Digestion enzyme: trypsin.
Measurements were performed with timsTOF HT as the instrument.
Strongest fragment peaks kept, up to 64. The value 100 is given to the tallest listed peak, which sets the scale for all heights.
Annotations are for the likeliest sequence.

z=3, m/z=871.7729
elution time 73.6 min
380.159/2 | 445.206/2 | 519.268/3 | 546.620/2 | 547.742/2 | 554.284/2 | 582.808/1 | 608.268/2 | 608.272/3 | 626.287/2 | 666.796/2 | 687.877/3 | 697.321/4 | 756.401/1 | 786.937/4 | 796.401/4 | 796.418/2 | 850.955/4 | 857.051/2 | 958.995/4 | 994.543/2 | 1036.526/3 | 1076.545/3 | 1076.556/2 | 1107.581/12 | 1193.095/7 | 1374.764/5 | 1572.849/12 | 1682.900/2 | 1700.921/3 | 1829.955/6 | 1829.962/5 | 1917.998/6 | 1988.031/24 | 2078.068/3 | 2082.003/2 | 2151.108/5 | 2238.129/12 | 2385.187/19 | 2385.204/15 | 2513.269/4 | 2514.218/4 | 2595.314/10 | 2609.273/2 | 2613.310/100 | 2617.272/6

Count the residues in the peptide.
Residues: 22.

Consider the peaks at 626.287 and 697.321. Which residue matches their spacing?
gap=71.034; residue=alanine (A); residue mass=71.037

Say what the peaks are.
2613.310 prec | 1988.031 y(17) | 2385.187 y(20) | 1572.849 y(13) | 2238.129 y(19) | 1193.095 y(20)++ | 1829.955 y(15) | 2151.108 y(18) | 1374.764 y(11) | 958.995 y(16)++ | 850.955 y(14)++ | 697.321 b(6) | 786.937 y(13)++ | 2514.218 y(21) | 687.877 y(11)++ | 1036.526 y(8) | 1700.921 y(14) | 608.272 b(5)-H2O | 1682.900 y(14)-H2O | 445.206 b(4)-H2O | 626.287 b(5) | 582.808 y(9)++

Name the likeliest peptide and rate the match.
* VEFSYASEQPTPLKPSSYQWIR (99%)

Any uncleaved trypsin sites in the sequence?
Zero missed sites.